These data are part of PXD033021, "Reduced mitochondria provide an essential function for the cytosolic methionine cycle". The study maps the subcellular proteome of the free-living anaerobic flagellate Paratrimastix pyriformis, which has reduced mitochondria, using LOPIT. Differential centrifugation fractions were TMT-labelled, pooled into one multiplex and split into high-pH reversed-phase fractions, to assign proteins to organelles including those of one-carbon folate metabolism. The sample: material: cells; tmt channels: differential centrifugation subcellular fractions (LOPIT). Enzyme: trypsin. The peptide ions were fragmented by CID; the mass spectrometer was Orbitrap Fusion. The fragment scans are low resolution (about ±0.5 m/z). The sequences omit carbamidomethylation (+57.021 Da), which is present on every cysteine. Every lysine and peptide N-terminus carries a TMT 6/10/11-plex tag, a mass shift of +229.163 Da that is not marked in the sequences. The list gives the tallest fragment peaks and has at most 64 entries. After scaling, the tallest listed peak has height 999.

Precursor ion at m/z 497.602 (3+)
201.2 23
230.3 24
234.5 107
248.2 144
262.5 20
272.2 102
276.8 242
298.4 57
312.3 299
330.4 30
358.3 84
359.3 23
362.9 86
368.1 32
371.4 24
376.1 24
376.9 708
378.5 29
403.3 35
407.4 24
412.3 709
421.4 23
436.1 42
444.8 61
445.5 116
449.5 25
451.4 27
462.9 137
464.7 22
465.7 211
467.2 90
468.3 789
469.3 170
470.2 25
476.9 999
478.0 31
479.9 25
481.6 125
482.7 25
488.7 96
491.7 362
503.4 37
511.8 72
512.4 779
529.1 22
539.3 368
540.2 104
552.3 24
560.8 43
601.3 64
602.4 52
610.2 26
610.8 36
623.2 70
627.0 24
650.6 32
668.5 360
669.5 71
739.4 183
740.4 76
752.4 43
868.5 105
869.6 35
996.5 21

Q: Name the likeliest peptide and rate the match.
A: GAHGAEAEAPVPR
Probability: 0.99

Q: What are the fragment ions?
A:
272.2	y2
371.4	y3
468.3	y4
539.3	y5
668.5	y6
739.4	y7
868.5	y8
996.5	y10
358.3	b2
248.2	b3^2
552.3	b4
276.8	b4^2
312.3	b5^2
752.4	b6
376.9	b6^2
412.3	b7^2
476.9	b8^2
512.4	b9^2
560.8	b10^2
491.7	precursor-18^3
359.3	b2 13C
469.3	y4 13C
540.2	y5 13C
669.5	y6 13C
740.4	y7 13C
869.6	y8 13C

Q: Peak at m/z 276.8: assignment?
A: Peak at m/z 276.8, assigned b4^2: the first 4 residues (GAHG), charge 2+.